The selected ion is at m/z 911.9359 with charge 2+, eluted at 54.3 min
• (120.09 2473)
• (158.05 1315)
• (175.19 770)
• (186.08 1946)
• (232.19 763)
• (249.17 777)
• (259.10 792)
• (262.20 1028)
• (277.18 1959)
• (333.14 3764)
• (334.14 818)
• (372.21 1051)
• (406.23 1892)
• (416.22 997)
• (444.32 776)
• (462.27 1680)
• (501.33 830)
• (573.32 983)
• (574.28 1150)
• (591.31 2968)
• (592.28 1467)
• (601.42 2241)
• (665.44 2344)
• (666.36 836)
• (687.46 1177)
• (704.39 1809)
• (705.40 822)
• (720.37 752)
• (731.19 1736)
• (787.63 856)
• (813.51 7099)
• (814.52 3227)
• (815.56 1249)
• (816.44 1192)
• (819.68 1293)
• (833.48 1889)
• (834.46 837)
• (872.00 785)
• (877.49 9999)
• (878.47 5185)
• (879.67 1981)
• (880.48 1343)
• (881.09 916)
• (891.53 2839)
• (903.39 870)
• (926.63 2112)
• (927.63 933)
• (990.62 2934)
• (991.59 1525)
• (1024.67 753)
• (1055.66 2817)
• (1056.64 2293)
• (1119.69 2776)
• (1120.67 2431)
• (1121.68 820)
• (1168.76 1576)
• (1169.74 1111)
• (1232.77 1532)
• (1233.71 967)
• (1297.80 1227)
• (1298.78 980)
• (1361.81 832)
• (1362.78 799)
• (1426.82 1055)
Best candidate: NAFEEIEIPDTKNM[+15.9949]R (0.99)
Modifications: oxidation on M14; Monoisotopic mass: 1821.8567 Da; Bond coverage: 9 of 14; From protein: Myosin H (TGME49_243250, A0A125YQD4); Position in protein: 611-625; Precursor neutral mass: 1821.857 Da; Order not shown by the fragments: N1-A2, P9-D10, T11-M14
Fragment matches:
- y7, 877.49
- y7+i, 878.47
- b3, 333.14
- b5, 591.31
- y8, 990.62
- y9, 1119.69
- immonium F, 120.09
- y9+i, 1120.67
- y5, 665.44
- b2, 186.08
- b7, 833.48
- b6, 704.39
- b4, 462.27
- y10, 1232.77
- y8+i, 991.59
- b5+i, 592.28
- y13^2, 819.68
- b6-NH3, 687.46
- b5-NH3, 574.28
- b5-H2O, 573.32
- y10+i, 1233.71
- b7+i, 834.46
- y5+i, 666.36
- y11, 1361.81
- b6+i, 705.40
- y11+i, 1362.78
- b4-H2O, 444.32
- y1, 175.19

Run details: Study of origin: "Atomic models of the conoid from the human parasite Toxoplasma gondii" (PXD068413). The sample was obtained from Toxoplasma gondii. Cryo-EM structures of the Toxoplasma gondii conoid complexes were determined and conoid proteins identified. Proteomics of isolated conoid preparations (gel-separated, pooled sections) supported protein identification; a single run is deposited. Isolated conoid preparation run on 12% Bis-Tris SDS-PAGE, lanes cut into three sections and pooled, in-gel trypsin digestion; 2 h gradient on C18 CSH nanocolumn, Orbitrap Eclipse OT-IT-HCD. Proteins were proteolysed with trypsin. What were the spectra measured on? Orbitrap Eclipse. The fragment scans are low resolution (about ±0.5 m/z).